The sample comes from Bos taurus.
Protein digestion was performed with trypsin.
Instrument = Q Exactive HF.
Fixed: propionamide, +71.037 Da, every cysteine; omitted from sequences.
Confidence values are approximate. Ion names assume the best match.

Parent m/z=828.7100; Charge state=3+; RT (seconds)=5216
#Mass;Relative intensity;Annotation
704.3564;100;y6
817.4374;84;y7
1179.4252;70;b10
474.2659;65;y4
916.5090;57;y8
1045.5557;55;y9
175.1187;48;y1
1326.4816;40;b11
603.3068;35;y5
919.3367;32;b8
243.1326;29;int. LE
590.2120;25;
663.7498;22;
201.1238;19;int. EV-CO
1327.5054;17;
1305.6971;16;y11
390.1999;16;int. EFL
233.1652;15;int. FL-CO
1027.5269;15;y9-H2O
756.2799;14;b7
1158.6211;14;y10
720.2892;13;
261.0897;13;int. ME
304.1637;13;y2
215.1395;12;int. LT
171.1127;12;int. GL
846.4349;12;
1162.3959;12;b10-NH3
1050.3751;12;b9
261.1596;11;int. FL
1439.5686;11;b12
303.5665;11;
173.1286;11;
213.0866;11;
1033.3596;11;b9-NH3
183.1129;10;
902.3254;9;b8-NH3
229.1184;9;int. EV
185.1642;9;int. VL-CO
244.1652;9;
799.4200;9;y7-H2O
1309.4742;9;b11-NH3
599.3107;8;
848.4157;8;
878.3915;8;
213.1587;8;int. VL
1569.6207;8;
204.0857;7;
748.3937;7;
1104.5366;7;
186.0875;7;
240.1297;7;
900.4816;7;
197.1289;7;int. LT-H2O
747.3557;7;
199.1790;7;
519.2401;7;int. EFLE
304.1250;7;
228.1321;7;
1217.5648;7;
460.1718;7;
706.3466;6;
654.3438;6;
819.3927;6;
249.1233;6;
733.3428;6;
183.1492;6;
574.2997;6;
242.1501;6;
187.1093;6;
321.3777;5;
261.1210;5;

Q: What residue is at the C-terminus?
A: R, arginine.

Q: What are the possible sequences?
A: NPEGDENYMEFLEVLTEGLER - 99%

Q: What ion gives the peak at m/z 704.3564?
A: What appears at m/z 704.3564 is y6, namely the last 6 residues (TEGLER), charge 1+.